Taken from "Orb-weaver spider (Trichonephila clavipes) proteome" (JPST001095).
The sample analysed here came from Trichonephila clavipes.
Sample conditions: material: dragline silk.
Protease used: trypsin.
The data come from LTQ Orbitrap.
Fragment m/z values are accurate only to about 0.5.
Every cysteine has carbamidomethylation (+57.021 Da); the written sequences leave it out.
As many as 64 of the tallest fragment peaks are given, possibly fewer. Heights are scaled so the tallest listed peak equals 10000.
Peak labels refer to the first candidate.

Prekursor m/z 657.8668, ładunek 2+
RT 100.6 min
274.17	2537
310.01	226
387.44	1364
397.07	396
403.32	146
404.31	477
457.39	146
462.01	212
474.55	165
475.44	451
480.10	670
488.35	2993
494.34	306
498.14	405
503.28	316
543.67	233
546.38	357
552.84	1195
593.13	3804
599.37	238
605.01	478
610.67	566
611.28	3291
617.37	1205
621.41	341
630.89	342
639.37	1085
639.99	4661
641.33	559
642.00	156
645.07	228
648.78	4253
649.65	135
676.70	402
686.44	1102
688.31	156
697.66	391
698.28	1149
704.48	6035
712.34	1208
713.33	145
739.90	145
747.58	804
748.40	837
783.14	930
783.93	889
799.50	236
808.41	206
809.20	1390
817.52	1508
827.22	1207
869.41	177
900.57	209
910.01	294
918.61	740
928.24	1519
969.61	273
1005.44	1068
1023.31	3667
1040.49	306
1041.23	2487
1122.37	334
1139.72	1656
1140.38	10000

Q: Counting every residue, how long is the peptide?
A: The peptide is 12 residues long.

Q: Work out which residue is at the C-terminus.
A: It is arginine (R).

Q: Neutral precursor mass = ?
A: Multiplying (m/z − 1.00728) by 2 gives a neutral mass of 1313.719 Da.

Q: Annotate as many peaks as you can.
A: 274.17 is y2 | 387.44 is y3 | 488.35 is y4 | 617.37 is y5 | 704.48 is y6 | 817.52 is y7 | 918.61 is y8 | 1005.44 is y9 | 503.28 is y9 2+ | 552.84 is y10 2+ | 310.01 is b3 | 397.07 is b4 | 498.14 is b5 | 611.28 is b6 | 698.28 is b7 | 827.22 is b8 | 928.24 is b9 | 1140.38 is b11 | 599.37 is y5-H2O | 686.44 is y6-H2O | 480.10 is b5-H2O | 809.20 is b8-H2O | 593.13 is b6-H2O or y11-H2O 2+ | 648.78 is parent-H2O 2+

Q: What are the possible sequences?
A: [Gln->pyro-Glu]-QVVSTLSETLVR
Confidence: 99%

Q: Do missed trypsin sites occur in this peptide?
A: The peptide contains none.

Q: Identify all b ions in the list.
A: b3, b4, b5, b6, b7, b8, b9 and b11.